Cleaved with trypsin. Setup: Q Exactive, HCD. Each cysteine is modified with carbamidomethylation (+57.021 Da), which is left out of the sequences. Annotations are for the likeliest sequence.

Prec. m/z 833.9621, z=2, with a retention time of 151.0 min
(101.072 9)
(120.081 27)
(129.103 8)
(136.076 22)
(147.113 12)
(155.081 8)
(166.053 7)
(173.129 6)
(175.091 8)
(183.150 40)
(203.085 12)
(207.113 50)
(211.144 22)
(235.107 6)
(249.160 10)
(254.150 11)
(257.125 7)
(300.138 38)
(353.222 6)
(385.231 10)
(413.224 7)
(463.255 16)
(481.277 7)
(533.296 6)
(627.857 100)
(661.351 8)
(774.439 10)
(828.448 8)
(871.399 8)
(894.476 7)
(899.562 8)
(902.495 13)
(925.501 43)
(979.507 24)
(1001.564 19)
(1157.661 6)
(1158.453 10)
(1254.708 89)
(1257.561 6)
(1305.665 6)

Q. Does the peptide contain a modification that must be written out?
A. Modifications to report: none.

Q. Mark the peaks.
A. imm. Q (101.072); y1-H2O (129.103); y1 (147.113); int PG (155.081); a2 (175.091); int PL-CO (183.150); b2 (203.085); int PL (211.144); int PGV (254.150); b3 (300.138); int PGVV (353.222); b4 (413.224); int PGVVQ (481.277); y5 (533.296); y12²⁺ (627.857); y6 (661.351); y7 (774.439); y8 (902.495); y9 (1001.564); y11 (1157.661); y12 (1254.708)

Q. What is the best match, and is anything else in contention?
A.
- MAPLPGVVQIQGDITK - 0.99

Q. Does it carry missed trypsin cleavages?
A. None.

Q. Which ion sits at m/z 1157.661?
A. You are looking at y11 at m/z 1157.661, which corresponds to the last 11 residues (GVVQIQGDITK), charge 1+.

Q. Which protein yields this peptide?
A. tRNA (cytidine(32)/guanosine(34)-2'-O)-methyltransferase (FTSJ1, A0A8V0X797, Gallus gallus), residues 105 to 120.

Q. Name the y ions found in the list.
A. y1, y5, y6, y7, y8, y9, y11 and y12.